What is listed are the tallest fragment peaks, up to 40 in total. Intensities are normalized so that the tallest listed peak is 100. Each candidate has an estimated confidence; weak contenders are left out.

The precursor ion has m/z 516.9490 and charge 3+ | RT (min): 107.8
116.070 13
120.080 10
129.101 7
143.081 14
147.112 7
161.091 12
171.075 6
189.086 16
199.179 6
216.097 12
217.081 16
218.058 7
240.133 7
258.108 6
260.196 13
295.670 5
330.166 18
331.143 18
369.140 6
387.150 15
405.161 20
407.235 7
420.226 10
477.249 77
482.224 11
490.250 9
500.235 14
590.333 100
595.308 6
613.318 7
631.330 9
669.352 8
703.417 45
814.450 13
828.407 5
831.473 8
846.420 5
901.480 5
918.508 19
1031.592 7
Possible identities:
  STSEILSQILGC(cam)LK 0.99
Modifications: carbamidomethylation on C12
Formula: C66H117N17O23S
Theoretical neutral mass: 1547.8229 Da
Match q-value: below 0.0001
From protein: PROP1-like PPR domain-containing protein (KIW84_074136, A0A9D4ZY80)
Ion assignments: y1-H2O at 129.101, y1 at 147.112, a2 at 161.091, b2-H2O at 171.075, b2 at 189.086, int. SQ at 216.097, int. SE at 217.081, int. GC(cam) at 218.058, b3-H2O at 258.108, y2 at 260.196, y5^2+ at 295.670, int. SEI at 330.166, int. LGC(cam) at 331.143, b4-H2O at 387.150, b4 at 405.161, y3 at 420.226, y4 at 477.249, b5-H2O at 500.235, y5 at 590.333, b6-H2O at 613.318, b6 at 631.330, y6 at 703.417, y7-NH3 at 814.450, b8-H2O at 828.407, y7 at 831.473, b8 at 846.420, y8-NH3 at 901.480, y8 at 918.508, y9 at 1031.592

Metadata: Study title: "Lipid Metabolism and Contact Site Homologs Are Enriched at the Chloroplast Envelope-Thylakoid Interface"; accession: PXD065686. This one is from Lathyrus oleraceus. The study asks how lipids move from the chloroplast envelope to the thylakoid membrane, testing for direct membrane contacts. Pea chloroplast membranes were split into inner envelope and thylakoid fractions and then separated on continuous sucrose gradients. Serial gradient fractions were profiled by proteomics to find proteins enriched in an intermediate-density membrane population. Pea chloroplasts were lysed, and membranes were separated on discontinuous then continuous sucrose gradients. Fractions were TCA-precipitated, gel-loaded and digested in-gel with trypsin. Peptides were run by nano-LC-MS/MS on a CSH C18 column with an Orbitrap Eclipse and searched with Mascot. Sample details: material: chloroplast membrane fraction; extract: sucrose gradient membrane fraction, in-gel tryptic digest. Enzymatic digestion was performed using trypsin. Instrument for these spectra: Orbitrap Eclipse.